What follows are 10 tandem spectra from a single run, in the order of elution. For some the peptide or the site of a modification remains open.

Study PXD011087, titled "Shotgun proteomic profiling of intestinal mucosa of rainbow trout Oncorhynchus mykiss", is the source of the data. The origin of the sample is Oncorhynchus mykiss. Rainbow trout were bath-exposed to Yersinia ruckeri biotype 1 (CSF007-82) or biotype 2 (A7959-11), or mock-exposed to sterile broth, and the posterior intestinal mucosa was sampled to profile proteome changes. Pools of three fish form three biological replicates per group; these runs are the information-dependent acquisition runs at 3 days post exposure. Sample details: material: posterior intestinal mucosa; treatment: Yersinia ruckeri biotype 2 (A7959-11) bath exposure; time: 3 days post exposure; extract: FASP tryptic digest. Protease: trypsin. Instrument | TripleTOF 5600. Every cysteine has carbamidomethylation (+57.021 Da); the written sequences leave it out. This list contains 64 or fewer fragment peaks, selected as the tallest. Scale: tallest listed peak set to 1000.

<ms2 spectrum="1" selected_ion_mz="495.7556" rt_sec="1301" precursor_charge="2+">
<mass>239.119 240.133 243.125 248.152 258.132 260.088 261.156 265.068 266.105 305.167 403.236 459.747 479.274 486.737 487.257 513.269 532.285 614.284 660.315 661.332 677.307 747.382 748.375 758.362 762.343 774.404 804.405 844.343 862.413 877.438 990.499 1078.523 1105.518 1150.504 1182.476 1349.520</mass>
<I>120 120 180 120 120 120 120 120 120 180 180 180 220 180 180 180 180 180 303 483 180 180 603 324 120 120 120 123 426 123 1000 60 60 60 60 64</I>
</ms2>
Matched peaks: no ion series assigned
First choice: unassigned

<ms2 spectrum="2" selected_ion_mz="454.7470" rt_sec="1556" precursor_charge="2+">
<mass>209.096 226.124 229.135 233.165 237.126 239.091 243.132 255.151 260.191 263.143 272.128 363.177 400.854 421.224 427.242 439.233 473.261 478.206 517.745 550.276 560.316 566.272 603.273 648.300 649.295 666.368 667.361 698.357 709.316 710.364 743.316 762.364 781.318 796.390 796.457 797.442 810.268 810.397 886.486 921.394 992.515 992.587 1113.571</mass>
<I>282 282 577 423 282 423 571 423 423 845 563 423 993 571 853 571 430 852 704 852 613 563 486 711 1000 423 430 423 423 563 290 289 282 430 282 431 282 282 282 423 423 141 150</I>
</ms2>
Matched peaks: no ion series assigned
First choice: unknown

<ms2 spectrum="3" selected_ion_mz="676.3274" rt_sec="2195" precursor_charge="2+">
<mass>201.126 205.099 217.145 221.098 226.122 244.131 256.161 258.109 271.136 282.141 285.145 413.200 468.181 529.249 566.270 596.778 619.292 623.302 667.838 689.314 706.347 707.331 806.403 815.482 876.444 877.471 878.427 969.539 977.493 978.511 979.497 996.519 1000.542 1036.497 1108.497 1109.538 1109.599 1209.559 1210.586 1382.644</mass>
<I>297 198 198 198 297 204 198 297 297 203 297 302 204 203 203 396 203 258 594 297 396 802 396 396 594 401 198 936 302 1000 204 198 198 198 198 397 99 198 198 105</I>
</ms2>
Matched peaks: 876.44 [y8], 596.78 [y11-NH3²⁺], 706.35 [y6], 977.49 [y9], 226.12 [b3-H2O], 689.31 [y6-NH3], 244.13 [b3], 529.25 [b6-H2O], 1209.56 [y11]
First choice: AATMTAVETATER
Assignment confidence: leaning, 80%

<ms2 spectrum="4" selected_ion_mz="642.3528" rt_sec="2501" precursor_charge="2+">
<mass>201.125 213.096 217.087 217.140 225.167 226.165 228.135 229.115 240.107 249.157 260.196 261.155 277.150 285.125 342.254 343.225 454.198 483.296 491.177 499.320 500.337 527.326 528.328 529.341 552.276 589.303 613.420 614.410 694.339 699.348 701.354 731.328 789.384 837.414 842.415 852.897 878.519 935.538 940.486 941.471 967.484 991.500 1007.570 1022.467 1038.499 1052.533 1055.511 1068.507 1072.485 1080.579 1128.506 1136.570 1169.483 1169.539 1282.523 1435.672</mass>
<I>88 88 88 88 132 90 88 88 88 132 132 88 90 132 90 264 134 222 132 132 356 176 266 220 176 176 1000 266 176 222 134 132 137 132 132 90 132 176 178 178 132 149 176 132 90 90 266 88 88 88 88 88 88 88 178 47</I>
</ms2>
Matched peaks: 941.47 [b8], 1007.57 [y9], 249.16 [a2], 499.32 [y5], 842.42 [b7], 878.52 [y8], 277.15 [b2]
First choice: YIEEHLGVPVK
Assignment confidence: leaning, 70%

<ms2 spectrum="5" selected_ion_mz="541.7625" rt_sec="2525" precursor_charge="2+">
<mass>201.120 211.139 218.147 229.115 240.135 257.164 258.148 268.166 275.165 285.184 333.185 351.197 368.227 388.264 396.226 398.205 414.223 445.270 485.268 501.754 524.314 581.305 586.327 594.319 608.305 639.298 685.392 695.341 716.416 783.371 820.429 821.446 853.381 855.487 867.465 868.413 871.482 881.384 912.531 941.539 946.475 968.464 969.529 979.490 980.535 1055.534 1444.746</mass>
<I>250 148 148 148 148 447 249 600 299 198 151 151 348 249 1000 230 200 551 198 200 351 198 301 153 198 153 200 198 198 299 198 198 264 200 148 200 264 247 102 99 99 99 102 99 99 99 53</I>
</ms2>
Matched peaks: no ion series assigned
First choice: not identified

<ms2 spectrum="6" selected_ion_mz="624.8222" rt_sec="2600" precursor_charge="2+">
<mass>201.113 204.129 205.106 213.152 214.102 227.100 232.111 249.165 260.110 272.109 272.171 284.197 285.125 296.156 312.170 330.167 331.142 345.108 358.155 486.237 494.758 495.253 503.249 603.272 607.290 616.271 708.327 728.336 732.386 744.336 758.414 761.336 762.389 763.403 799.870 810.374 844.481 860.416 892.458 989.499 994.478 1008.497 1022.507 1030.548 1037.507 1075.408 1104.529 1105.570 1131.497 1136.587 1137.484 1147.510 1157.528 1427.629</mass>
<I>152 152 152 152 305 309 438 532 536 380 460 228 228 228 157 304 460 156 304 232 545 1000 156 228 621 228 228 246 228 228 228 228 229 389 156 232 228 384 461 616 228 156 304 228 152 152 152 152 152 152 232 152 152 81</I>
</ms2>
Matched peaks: 495.25 [y9²⁺], 989.50 [y9], 892.46 [y8], 763.40 [y7], 486.24 [b4], 503.25 [y5]
First choice: MKPELFGNNAK
Assignment confidence: leaning, 70%

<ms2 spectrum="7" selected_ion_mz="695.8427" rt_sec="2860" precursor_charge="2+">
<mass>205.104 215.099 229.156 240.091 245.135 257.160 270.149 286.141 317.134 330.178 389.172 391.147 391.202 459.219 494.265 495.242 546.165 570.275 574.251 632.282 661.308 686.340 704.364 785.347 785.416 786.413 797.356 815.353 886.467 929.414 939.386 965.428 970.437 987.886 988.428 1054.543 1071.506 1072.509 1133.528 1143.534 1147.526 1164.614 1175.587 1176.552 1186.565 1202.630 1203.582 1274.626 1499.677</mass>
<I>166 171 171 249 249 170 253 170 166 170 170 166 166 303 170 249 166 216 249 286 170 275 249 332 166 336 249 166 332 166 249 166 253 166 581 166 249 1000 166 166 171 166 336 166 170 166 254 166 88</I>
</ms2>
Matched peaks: no ion series assigned
First choice: unassigned

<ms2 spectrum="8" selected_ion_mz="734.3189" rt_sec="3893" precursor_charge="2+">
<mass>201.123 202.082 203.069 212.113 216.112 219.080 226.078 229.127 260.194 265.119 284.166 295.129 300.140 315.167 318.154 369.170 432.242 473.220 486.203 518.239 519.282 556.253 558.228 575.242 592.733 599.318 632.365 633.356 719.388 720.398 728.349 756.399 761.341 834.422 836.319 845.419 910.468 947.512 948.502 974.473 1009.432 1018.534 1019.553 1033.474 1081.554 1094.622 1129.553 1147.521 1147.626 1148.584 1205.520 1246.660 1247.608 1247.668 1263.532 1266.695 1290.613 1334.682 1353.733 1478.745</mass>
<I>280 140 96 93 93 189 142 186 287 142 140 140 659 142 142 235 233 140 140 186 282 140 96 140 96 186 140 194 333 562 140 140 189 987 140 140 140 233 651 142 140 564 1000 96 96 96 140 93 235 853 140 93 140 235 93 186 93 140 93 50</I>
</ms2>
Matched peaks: no ion series assigned
First choice: unknown

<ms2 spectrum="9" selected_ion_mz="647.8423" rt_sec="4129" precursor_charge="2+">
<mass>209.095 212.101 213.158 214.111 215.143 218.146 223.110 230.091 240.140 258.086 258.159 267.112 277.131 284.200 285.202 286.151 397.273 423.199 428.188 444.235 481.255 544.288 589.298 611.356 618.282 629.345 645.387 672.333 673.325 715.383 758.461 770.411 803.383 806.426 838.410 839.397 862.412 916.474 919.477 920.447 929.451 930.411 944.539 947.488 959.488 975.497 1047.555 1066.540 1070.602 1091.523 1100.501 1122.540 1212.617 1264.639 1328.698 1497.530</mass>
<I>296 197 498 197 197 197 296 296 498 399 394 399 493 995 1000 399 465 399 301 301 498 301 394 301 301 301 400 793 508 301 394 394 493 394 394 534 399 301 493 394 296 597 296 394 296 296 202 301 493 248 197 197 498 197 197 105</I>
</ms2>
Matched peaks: no ion series assigned
First choice: no confident match

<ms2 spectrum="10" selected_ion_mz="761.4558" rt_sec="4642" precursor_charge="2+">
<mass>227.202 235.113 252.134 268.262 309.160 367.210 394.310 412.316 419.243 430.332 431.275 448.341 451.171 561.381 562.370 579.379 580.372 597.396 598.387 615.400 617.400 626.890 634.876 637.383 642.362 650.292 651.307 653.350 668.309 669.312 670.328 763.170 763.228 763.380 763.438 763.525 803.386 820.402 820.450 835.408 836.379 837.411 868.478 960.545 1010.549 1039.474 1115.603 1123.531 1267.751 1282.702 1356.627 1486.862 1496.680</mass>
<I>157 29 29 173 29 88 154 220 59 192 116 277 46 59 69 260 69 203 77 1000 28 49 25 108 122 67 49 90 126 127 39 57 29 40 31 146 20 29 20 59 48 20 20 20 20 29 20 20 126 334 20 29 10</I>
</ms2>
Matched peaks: no ion series assigned
First choice: unidentified